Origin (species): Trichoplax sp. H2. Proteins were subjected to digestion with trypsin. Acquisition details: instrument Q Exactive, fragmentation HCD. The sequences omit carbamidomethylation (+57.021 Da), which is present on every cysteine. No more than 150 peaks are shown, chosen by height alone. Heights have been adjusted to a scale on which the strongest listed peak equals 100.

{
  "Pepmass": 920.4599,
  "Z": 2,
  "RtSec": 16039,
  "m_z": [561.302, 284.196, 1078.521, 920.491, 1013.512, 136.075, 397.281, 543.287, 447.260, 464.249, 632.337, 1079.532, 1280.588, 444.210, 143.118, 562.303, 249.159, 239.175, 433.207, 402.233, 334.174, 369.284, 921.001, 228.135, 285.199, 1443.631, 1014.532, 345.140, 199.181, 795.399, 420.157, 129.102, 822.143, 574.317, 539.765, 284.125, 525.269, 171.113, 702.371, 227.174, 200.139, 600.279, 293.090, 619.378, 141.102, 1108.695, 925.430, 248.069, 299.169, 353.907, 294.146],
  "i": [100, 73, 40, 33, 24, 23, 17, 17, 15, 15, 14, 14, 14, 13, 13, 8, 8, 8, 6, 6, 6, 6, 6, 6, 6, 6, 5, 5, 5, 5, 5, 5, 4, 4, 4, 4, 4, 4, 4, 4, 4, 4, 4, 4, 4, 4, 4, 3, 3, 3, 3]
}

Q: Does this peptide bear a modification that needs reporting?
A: No modifications to list.

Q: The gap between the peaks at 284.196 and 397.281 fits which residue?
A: The residue mass of leucine or isoleucine (L/I) is 113.084, which matches the gap of 113.085.

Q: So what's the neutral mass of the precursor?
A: (m/z − 1.00728) × 2 = 1838.905 Da.

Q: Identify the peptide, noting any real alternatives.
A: GLILYSDPADYAPPGYK [99%]

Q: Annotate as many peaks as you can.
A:
y1-H2O 129.102
imm. Y 136.075
a2 143.118
b2 171.113
LI-CO internal 199.181
LI internal 227.174
DPA internal 284.125
b3 284.196
b3 13C 285.199
a4 369.284
b4 397.281
y4 464.249
y10 2+ 539.765
y5 561.302
y5 13C 562.303
y6 632.337
y7 795.399
y10 1078.521
y10 13C 1079.532
y12 1280.588
y13 1443.631

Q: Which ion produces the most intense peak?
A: The peak at m/z 561.302 comes from y5, that is, the last 5 residues (PPGYK), charge 1+.

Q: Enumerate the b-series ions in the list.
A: b2, b3 and b4.

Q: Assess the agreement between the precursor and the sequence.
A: Theoretical m/z 920.4618; mass error -2.1 ppm.